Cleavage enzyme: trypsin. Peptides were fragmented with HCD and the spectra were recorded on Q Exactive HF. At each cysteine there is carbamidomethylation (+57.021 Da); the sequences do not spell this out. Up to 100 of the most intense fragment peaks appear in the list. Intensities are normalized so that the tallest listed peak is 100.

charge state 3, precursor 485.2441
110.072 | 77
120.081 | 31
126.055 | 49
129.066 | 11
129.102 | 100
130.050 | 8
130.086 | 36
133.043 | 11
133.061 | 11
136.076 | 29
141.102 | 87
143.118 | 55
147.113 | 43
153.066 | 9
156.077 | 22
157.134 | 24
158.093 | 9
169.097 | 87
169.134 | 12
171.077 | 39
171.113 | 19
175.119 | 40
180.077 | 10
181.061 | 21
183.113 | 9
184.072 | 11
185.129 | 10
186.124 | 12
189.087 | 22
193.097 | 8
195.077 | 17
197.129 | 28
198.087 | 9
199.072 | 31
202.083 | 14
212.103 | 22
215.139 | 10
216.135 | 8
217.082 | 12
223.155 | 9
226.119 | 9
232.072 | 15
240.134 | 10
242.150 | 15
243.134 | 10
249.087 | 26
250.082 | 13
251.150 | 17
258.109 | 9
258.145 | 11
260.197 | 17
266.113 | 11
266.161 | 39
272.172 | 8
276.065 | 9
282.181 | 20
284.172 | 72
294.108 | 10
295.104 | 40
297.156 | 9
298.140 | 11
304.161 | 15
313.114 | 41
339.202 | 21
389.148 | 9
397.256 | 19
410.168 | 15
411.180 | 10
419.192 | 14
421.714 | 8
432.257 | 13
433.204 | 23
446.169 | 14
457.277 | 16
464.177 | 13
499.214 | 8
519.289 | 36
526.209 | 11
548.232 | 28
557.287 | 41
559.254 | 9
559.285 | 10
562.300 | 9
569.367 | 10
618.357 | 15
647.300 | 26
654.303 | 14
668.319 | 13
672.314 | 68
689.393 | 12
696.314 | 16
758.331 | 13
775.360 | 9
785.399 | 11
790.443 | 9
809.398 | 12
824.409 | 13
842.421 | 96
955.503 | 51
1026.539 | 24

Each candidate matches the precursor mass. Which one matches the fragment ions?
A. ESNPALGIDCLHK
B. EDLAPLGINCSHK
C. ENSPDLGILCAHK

Selected: A, ESNPALGIDCLHK. b and y ions matched to peaks: 14 for A, 3 for B and 5 for C.

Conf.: 99%
Peak annotations:
- 110.072: immonium H
- 129.102: y1-H2O
- 130.086: y1-NH3
- 133.043: immonium C(cam)
- 147.113: y1
- 189.087: a2
- 199.072: b2-H2O
- 217.082: b2
- 242.150: int ALG
- 266.161: y2-H2O
- 282.181: int PAL
- 284.172: y2
- 313.114: b3-H2O
- 339.202: int PALG
- 389.148: int IDC
- 397.256: y3
- 410.168: b4-H2O
- 411.180: int CLH
- 421.714: y7²⁺
- 446.169: int GIDC
- 499.214: b5
- 526.209: int DCLH
- 557.287: y4
- 562.300: y10²⁺
- 654.303: b12²⁺
- 672.314: y5
- 785.399: y6
- 824.409: y7-H2O
- 842.421: y7
- 955.503: y8
- 1026.539: y9